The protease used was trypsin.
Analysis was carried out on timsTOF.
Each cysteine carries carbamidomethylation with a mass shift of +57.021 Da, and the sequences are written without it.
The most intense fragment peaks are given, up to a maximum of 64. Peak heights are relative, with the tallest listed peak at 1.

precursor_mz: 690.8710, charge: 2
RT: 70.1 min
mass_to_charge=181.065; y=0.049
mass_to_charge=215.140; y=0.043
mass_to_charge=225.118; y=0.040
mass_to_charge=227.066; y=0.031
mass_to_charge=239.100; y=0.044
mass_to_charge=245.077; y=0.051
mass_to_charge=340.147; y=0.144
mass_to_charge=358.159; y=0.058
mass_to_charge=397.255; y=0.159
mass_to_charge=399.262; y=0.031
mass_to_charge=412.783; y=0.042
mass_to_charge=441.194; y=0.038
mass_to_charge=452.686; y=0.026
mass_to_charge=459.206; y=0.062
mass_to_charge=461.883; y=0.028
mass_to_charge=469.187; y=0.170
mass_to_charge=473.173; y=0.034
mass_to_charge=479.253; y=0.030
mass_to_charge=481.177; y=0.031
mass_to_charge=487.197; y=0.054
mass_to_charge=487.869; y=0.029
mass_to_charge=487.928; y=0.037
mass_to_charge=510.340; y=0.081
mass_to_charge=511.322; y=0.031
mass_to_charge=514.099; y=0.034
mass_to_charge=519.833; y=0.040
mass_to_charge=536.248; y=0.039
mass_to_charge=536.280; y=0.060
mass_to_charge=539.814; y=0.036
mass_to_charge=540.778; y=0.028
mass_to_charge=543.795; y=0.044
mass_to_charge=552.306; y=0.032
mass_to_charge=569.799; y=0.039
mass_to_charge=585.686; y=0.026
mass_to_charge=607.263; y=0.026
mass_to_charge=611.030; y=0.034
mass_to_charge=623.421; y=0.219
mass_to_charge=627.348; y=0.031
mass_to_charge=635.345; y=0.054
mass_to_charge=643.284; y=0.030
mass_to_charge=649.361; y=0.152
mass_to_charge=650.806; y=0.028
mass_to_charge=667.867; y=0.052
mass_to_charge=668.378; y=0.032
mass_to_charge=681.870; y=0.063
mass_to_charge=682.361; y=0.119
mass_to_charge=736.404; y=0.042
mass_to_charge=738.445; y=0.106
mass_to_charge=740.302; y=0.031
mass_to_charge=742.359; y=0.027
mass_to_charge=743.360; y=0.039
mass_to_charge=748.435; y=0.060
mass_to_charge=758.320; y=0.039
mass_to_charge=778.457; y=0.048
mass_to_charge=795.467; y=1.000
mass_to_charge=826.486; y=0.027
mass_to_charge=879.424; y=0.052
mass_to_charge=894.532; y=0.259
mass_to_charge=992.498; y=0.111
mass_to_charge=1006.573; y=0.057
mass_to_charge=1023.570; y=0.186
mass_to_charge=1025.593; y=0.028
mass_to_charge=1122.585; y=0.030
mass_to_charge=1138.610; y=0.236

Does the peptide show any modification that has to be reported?
No, none.

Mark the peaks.
y3 at 397.255; y4 at 510.340; y5 at 623.421; y6 at 738.445; y7 at 795.467; y8 at 894.532; y9 at 1023.570; y10 at 1138.610; y10^2+ at 569.799; b3 at 358.159; b4 at 487.197; b6 at 643.284; b7 at 758.320; y7-NH3 at 778.457; y9-NH3 at 1006.573; b2-H2O at 225.118; b3-H2O at 340.147; b4-H2O at 469.187; b7-H2O at 740.302; a2 at 215.140; a4 at 459.206; parent-H2O^2+ at 681.870; parent-NH3^2+ at 682.361; int DE-H2O at 227.066; int DE at 245.077

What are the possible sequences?
EIDEVGDLLHLK
Estimated confidence: 99%

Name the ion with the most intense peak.
The peak at m/z 795.467 is y7: the last 7 residues (GDLLHLK), charge 1+.